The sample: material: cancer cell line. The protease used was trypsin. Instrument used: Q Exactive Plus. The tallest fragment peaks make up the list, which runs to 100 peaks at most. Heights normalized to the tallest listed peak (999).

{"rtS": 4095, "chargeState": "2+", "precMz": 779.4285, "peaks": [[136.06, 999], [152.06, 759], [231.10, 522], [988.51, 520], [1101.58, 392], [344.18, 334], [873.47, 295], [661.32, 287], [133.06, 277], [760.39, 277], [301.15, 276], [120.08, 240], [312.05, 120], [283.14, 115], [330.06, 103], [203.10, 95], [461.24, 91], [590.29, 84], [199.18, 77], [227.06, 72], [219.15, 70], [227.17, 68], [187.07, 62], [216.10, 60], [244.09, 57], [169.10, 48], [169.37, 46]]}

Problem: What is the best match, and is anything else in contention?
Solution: TELLLDLVAEAQSR
Estimated probability: 99%

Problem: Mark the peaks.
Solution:
199.18,internal LL-CO
203.10,a_2
216.10,internal QS
227.17,internal LL
231.10,b_2
344.18,b_3
461.24,y_4
590.29,y_5
661.32,y_6
760.39,y_7
873.47,y_8
988.51,y_9
1101.58,y_10

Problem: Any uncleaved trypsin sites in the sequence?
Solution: None were missed.

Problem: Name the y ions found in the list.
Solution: y4, y5, y6, y7, y8, y9 and y10.

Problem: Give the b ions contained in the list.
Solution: b2 and b3.

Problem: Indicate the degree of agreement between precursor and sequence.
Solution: Theoretical m/z 779.4278; mass error +0.9 ppm.